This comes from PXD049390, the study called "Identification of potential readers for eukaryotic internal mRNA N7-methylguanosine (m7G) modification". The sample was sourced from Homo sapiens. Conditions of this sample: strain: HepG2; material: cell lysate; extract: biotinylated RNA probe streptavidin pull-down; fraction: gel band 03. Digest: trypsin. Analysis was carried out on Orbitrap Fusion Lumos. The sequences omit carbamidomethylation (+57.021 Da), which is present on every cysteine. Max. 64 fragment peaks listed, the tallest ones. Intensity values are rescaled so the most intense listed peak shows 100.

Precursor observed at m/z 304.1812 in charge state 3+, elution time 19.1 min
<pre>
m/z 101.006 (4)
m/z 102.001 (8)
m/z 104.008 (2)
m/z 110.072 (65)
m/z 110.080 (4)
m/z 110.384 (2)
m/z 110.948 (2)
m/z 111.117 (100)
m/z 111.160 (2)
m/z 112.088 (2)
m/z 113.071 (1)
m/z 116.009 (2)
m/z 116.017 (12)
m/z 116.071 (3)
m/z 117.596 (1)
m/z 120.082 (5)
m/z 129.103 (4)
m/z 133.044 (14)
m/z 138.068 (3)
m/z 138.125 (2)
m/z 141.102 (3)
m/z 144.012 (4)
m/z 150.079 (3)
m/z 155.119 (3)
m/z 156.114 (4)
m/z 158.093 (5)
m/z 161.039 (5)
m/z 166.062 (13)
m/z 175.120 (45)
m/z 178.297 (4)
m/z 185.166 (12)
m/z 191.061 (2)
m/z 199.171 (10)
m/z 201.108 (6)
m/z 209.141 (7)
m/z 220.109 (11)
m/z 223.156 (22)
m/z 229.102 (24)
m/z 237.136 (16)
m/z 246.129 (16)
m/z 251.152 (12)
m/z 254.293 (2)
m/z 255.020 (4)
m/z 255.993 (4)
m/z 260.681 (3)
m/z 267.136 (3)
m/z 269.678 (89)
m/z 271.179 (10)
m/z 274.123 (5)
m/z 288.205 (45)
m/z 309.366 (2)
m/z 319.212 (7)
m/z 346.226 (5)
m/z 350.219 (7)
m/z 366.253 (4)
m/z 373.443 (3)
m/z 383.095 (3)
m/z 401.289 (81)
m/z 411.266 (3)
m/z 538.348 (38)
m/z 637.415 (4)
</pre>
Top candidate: CLVHILR (very high)
Modified residues: only the fixed ones; Monoisotopic mass: 909.5218 Da; Precursor error: -0.1 ppm; Explained intensity: 62%; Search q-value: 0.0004; From protein: Zinc finger CCCH domain-containing protein 7A (ZC3H7A, Q8IWR0); Protein positions: 608-614
Matched peaks: 110.072 (imm. H), 112.088 (imm. R-NH3), 133.044 (a1), 158.093 (y1-NH3), 175.120 (y1), 209.141 (int(VH-CO)), 223.156 (int(HI-CO)), 237.136 (int(VH)), 246.129 (a2), 251.152 (int(HI)), 269.678 (y4 2+), 271.179 (y2-NH3), 274.123 (b2), 288.205 (y2), 319.212 (y5 2+), 350.219 (int(LVH)), 401.289 (y3), 538.348 (y4), 637.415 (y5)